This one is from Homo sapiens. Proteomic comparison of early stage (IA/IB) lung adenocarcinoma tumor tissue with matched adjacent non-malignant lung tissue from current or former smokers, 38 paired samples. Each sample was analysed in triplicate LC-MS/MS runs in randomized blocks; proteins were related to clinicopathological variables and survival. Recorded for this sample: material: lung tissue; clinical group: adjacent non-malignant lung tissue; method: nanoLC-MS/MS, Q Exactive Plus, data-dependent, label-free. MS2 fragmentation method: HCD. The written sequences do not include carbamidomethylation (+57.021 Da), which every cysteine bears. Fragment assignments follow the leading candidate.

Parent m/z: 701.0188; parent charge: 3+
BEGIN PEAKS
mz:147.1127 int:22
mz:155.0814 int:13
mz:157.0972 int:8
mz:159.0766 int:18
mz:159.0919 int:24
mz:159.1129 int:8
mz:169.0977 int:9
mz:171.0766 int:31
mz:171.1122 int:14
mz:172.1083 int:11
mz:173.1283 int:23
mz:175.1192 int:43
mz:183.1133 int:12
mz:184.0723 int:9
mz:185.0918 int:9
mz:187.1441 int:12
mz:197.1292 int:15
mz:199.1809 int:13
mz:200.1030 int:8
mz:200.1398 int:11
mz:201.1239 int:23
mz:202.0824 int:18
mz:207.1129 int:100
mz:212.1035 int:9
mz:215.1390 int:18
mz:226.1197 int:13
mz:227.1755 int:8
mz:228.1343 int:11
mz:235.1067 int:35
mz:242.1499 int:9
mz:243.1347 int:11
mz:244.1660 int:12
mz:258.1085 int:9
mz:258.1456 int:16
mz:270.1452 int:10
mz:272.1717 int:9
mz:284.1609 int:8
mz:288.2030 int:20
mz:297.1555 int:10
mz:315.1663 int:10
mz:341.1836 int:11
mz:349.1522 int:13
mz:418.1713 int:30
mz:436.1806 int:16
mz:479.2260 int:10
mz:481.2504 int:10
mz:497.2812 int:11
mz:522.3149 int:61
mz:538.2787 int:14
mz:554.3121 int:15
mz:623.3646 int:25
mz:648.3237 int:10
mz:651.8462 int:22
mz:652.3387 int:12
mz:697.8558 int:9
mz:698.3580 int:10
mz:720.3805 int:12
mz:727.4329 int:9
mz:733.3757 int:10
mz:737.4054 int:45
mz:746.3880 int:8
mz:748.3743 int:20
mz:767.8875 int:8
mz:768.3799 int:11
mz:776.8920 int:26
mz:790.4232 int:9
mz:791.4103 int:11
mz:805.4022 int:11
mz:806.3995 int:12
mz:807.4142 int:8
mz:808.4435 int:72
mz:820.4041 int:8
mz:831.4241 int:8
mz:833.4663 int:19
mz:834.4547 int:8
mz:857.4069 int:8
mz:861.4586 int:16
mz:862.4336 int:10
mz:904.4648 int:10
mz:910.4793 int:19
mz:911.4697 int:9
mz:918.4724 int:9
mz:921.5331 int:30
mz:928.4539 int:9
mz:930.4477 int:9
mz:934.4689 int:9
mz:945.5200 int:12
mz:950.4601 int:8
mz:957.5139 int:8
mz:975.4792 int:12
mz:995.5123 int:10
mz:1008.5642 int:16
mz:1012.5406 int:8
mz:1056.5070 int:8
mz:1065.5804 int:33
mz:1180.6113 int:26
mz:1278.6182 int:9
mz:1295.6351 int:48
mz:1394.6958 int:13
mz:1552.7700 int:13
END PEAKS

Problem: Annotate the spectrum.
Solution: 175.1192 -> y1 +R; 288.2030 -> y2 +L; 522.3149 -> y4 +PH; 623.3646 -> y5 +T; 737.4054 -> y6 +N; 808.4435 -> y7 +A; 921.5331 -> y8 +L; 1008.5642 -> y9 +S; 1065.5804 -> y10 +G; 1180.6113 -> y11 +N(deam); 1295.6351 -> y12 +D; 648.3237 -> y12++; 1394.6958 -> y13 +V; 697.8558 -> y13++; 733.3757 -> y14++ +A; 1552.7700 -> y15 +S; 776.8920 -> y15++; 235.1067 -> b2 +SF; 349.1522 -> b3 +N; 436.1806 -> b4 +S; 806.3995 -> b8; 720.3805 -> y6-NH3; 790.4232 -> y7-H2O; 791.4103 -> y7-NH3; 1278.6182 -> y12-NH3; 767.8875 -> y15-H2O++; 768.3799 -> y15-NH3++; 418.1713 -> b4-H2O; 207.1129 -> a2; 159.0766 -> SA internal; 171.1122 -> AV internal; 173.1283 -> SI-CO internal; 183.1133 -> SI-H2O internal; 184.0723 -> NS-H2O internal; 201.1239 -> SI internal; 202.0824 -> NS internal; 258.1456 -> SAV internal; 297.1555 -> NSI-H2O internal; 315.1663 -> NSI internal; 698.3580 -> y13++ 13C

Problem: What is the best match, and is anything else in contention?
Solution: SFNSISAVDN(deam)GSLANTPHLR - 0.90